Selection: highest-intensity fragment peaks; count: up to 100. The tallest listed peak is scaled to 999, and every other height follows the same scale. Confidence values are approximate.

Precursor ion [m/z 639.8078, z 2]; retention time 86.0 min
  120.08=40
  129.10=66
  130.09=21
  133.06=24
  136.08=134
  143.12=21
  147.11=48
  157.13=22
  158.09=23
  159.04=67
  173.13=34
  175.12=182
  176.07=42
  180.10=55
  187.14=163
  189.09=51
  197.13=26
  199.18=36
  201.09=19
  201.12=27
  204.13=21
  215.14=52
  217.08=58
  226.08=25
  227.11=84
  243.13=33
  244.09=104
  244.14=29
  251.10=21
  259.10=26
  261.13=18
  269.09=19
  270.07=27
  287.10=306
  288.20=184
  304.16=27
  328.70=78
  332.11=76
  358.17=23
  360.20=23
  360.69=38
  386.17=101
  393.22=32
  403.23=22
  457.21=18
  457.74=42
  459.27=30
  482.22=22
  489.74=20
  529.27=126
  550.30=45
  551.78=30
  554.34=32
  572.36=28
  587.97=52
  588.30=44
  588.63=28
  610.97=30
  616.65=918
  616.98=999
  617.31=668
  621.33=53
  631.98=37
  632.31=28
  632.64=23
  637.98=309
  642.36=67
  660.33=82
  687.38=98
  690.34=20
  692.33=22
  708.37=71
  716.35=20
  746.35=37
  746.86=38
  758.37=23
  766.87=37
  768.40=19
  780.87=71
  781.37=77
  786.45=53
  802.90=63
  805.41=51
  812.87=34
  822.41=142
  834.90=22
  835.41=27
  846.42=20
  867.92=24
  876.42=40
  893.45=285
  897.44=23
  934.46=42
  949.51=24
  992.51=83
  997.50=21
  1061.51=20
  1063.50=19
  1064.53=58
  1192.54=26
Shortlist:
- [+43.0058]-DQVANSAFVER (90%)
PTMs: carbamylation on the N-terminus; Calculated mass: 1277.6000 Da; Precursor mass error: +0.8 ppm; Explained intensity: 21%; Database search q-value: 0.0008; Observed mass: 1277.601 Da
Peak annotations: {"175.12": "y1", "304.16": "y2", "403.23": "y3", "550.30": "y4", "621.33": "y5", "708.37": "y6", "822.41": "y7", "893.45": "y8", "992.51": "y9", "159.04": "b1", "287.10": "b2", "386.17": "b3", "457.21": "b4", "158.09": "y1-NH3", "876.42": "y8-NH3", "551.78": "y10-H2O++", "269.09": "b2-H2O", "270.07": "b2-NH3", "259.10": "a2", "358.17": "a3", "120.08": "imm. F"}

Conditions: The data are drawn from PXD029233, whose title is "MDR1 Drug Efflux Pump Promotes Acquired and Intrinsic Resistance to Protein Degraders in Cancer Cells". The sample comes from Homo sapiens. Cells lysed in HEPES/4% SDS; LysC and trypsin digestion; C18 and PGC cleanup; label-free nanoLC on a 50 cm C18 column with a 305 min gradient; Q Exactive or Q Exactive Plus, top-15 data-dependent acquisition. The sample: strain: SUM159; material: cancer cells; resistance: MZ1-resistant; extract: total proteome. Protease: trypsin. Ion dissociation was performed by HCD.